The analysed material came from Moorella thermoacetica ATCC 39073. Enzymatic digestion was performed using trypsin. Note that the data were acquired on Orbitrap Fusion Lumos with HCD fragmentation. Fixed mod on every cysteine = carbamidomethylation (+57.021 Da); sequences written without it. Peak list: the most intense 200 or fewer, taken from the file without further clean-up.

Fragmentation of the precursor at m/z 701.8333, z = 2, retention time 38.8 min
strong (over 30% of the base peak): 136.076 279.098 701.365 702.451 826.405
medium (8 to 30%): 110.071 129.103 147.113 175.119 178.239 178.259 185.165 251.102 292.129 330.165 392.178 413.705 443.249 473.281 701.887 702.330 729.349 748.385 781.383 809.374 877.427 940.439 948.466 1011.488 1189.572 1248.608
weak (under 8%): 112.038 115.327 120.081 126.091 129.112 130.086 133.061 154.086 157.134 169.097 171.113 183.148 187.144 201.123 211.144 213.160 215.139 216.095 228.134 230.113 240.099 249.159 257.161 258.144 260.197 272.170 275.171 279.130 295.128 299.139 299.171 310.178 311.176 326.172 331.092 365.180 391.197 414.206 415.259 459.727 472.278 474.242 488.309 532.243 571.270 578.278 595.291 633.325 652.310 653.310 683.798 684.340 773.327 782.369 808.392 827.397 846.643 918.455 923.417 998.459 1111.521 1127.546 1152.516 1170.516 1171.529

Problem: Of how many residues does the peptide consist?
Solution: Number of residues: 13.

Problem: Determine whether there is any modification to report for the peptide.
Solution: Nope.

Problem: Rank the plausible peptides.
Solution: DYLANPPAGEAER, probability 0.99

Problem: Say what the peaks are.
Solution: y1 = 175.12, y7 = 729.35, y7++ = 365.18, y8 = 826.41, y8++ = 413.71, y9 = 940.44, y10 = 1011.49, b2 = 279.10, b3 = 392.18, y8-H2O = 808.39, y8-NH3 = 809.37, y9-NH3 = 923.42, a2 = 251.10, internal PA = 169.10, internal LAN = 299.17, immonium R = 129.11, immonium Y = 136.08, y8++ 13C = 414.21

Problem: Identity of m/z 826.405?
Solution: The ion y8 gives the peak at m/z 826.405; it corresponds to the last 8 residues (PPAGEAER), charge 1+.

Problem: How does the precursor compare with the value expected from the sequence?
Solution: The expected m/z is 701.8335, making the error -0.3 ppm.